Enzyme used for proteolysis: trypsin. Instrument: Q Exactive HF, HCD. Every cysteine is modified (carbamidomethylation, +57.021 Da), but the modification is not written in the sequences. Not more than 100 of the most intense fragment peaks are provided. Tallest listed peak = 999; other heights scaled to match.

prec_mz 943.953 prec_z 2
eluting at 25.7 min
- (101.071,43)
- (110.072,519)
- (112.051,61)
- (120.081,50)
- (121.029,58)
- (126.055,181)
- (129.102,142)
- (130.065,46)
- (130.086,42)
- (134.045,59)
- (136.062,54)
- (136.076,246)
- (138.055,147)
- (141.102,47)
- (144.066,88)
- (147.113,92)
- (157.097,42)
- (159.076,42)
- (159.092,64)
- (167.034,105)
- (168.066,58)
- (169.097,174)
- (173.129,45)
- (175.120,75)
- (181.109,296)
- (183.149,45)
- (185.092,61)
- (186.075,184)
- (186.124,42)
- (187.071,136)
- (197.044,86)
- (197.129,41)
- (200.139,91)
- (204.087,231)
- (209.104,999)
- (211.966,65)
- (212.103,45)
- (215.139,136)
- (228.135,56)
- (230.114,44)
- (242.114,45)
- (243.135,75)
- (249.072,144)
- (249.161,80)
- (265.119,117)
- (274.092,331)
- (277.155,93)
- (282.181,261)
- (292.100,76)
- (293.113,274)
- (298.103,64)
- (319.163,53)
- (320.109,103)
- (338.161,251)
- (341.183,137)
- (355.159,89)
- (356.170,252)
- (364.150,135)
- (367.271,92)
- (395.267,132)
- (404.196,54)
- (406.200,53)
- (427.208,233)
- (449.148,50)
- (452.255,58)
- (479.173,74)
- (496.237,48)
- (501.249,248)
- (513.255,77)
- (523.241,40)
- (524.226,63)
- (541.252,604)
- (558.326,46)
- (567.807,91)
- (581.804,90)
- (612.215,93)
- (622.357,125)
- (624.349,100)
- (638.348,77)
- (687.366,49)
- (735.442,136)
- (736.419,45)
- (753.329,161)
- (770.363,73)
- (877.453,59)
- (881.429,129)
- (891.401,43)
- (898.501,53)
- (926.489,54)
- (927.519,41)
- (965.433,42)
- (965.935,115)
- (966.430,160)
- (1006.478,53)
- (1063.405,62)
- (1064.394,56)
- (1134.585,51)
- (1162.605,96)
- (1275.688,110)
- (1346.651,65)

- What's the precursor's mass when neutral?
  By the relation M = (m/z − 1.00728) × 2, M is 1885.891 Da.

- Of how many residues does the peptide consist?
  It has 17 residues.

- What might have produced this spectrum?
  HAFANPDKPALIYEADD - 0.99

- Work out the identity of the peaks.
  134.045 [y1+] | 249.072 [y2+] | 320.109 [y3+] | 449.148 [y4+] | 612.215 [y5+] | 1006.478 [y9+] | 1346.651 [y12+] | 209.104 [b2+] | 356.170 [b3+] | 427.208 [b4+] | 541.252 [b5+] | 753.329 [b7+] | 881.429 [b8+] | 1162.605 [b11+] | 581.804 [b11++] | 1275.688 [b12+] | 638.348 [b12++] | 338.161 [b3-H2O+] | 523.241 [b5-H2O+] | 524.226 [b5-NH3+] | 181.109 [a2+] | 513.255 [a5+] | 141.102 [internal PA-CO] | 159.076 [internal AD-CO] | 169.097 [internal PA] | 187.071 [internal AD] | 212.103 [internal NP] | 249.161 [internal IY-CO] | 265.119 [internal YE-CO] | 277.155 [internal IY] | 282.181 [internal PAL] | 293.113 [internal YE] | 341.183 [internal PDK] | 364.150 [internal YEA] | 395.267 [internal PALI] | 404.196 [internal AFAN] | 406.200 [internal IYE] | 558.326 [internal PALIY] | 622.357 [internal PDKPAL] | 110.072 [immonium H] | 120.081 [immonium F] | 136.076 [immonium Y]

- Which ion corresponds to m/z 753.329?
  That peak, m/z 753.329, is b7+: the first 7 residues (HAFANPD), charge 1+.